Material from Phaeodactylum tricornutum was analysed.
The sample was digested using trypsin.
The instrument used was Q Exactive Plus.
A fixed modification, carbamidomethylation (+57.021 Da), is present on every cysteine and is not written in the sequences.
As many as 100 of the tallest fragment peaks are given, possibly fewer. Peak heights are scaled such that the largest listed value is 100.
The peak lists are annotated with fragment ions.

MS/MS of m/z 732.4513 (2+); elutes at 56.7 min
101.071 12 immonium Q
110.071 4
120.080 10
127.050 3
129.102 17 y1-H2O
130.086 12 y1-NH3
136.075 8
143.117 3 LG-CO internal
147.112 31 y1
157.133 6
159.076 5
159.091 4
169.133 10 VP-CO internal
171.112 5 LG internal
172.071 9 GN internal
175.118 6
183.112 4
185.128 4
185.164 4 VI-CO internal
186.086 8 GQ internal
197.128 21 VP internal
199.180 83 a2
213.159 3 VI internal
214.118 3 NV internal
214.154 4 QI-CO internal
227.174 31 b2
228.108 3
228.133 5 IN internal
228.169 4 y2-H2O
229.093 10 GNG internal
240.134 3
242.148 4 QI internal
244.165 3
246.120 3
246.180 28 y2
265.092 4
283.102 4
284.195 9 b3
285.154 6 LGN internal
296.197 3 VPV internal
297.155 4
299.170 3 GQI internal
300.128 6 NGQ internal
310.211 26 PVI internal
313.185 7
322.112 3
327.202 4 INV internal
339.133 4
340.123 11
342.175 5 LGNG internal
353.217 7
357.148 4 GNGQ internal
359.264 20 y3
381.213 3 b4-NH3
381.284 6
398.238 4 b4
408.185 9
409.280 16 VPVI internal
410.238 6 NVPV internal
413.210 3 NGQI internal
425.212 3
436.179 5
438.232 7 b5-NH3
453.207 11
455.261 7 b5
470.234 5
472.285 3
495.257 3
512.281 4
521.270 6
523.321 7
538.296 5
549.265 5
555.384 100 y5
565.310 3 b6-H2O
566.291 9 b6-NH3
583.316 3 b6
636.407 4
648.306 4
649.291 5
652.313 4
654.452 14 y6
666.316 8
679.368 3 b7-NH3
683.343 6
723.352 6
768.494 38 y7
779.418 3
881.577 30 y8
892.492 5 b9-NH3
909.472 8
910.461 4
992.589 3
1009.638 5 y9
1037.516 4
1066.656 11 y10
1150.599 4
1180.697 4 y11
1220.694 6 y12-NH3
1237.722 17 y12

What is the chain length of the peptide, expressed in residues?
Peptide length = 14 residues.

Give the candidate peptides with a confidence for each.
LLGNGQINVPVIVK (99%)